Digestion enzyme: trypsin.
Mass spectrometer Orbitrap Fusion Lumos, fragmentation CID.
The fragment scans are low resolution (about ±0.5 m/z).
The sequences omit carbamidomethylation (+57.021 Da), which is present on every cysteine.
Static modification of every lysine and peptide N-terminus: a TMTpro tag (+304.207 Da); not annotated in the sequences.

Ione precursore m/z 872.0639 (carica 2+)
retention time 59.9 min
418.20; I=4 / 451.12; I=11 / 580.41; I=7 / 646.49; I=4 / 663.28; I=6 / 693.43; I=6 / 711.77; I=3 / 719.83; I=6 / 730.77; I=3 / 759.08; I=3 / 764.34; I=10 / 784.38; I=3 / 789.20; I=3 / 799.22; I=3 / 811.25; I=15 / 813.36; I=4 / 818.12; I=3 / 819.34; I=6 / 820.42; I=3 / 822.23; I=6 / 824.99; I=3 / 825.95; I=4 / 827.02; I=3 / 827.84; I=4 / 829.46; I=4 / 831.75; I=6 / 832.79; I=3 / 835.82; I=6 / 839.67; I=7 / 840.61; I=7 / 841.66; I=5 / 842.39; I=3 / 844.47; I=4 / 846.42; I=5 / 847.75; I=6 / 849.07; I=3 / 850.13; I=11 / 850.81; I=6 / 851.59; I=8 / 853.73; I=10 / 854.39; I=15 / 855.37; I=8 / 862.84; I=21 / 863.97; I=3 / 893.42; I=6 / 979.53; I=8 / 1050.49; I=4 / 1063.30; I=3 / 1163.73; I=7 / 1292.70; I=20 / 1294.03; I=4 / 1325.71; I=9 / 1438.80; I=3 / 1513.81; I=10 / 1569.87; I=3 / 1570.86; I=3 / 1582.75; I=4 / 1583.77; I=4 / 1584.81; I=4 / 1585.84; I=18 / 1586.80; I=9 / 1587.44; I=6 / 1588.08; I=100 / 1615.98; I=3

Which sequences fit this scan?
  LKEALEK, 90%
  IKEAIEK, 5%
The sequence fits with Ile and with Leu.

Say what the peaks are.
b1 (418.20) | y1 (451.12) | y2 (580.41) | y6²⁺ (663.28) | y3 (693.43) | y4 (764.34) | precursor-H2O²⁺ (862.84) | y5 (893.42) | b3 (979.53) | b4 (1050.49) | b5 (1163.73) | b6 (1292.70) | y6 (1325.71)

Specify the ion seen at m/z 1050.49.
The ion b4 gives the peak at m/z 1050.49; it corresponds to the first 4 residues (LKEA), charge 1+.

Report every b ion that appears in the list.
b1, b3, b4, b5 and b6.

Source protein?
BAG family molecular chaperone regulator 5 (BAG5, Q9UL15), residues 348 to 354 (shared; other genes: 3).